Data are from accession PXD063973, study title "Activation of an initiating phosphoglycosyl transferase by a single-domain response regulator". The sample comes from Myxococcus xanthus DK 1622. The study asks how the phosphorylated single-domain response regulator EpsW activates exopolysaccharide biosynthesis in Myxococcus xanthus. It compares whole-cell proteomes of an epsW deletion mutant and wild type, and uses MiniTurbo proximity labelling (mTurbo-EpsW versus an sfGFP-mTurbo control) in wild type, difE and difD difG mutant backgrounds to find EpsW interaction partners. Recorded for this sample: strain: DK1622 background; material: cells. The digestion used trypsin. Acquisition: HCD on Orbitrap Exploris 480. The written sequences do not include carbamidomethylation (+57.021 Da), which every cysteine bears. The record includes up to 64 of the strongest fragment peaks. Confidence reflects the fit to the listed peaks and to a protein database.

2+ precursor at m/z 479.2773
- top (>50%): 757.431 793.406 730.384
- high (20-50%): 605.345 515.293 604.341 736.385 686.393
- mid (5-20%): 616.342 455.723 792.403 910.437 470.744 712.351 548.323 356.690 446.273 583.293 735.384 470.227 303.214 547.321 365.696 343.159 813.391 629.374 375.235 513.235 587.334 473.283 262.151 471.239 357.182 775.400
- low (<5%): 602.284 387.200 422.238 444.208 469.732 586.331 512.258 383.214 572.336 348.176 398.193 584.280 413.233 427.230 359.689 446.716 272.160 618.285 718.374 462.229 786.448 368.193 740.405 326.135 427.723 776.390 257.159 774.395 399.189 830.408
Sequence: TVAGGVNALR (90%)
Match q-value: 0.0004
Organism: Myxococcus xanthus
Measured neutral mass: 956.540 Da
Stretches of unproven order: T1-V2, G5-V6, N7-R10
Matched peaks: 757.431 -> y8, 686.393 -> y7, 629.374 -> y6, 473.283 -> y4, 272.160 -> b3, 368.193 -> b5-H2O, 740.405 -> y8-NH3
Likely also present: YGMGTAISR (2+, m/z 478.24): 262.151 -> y2, 375.235 -> y3, 446.273 -> y4, 547.321 -> y5, 604.341 -> y6, 735.384 -> y7, 792.403 -> y8